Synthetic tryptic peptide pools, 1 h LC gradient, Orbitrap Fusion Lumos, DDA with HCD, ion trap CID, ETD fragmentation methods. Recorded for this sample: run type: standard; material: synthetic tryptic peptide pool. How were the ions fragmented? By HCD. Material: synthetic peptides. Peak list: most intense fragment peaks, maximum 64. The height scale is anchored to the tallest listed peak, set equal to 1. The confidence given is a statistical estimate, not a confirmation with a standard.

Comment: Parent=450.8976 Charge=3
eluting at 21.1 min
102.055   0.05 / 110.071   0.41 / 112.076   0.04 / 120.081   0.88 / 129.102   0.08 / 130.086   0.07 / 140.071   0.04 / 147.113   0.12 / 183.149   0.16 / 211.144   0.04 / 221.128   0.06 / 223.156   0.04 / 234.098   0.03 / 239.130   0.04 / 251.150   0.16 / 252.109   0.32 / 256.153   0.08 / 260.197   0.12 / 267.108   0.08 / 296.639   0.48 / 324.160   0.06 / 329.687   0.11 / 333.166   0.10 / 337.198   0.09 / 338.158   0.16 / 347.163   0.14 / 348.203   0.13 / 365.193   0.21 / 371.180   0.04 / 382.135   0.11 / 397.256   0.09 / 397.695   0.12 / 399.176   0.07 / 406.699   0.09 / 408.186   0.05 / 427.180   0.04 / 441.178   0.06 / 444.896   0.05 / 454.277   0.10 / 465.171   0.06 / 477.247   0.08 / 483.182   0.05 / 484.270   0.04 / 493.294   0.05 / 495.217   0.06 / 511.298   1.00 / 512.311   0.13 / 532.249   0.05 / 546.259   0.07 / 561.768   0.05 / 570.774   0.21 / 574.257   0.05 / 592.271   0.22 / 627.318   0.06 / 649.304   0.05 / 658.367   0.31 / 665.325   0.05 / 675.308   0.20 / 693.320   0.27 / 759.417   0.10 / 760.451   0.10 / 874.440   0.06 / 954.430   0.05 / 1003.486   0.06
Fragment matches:
ion	m/z
y1	147.113
y2	260.197
y3	397.256
y4	454.277
y5	511.298
y5 2+	256.153
y6	658.367
y6 2+	329.687
y7	759.417
y8	874.440
y9	1003.486
y10 2+	570.774
y11 2+	627.318
b2	211.144
b3	348.203
b4	477.247
b5	592.271
b5 2+	296.639
b6	693.320
b6 2+	347.163
b9	954.430
y1-H2O	129.102
y1-NH3	130.086
y10-H2O 2+	561.768
b5-H2O	574.257
b6-H2O	675.308
b6-H2O 2+	338.158
a2	183.149
a6	665.325
precursor-H2O 3+	444.896
int LH-CO	223.156
int LH	251.150
int GGH	252.109
int HE	267.108
int GGHL	365.193
int HED	382.135
int FGGH	399.176
int HEDT	483.182
int LHED	495.217
imm. E	102.055
imm. H	110.071
imm. F	120.081
Matches:
1. PLHEDTFGGHLK [99%]
Formula: C61H91N17O18
Calculated mass: 1349.6728 Da
Explained intensity: 84%
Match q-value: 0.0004
Observed mass: 1349.671 Da
Cleavage: one end was not made by the enzyme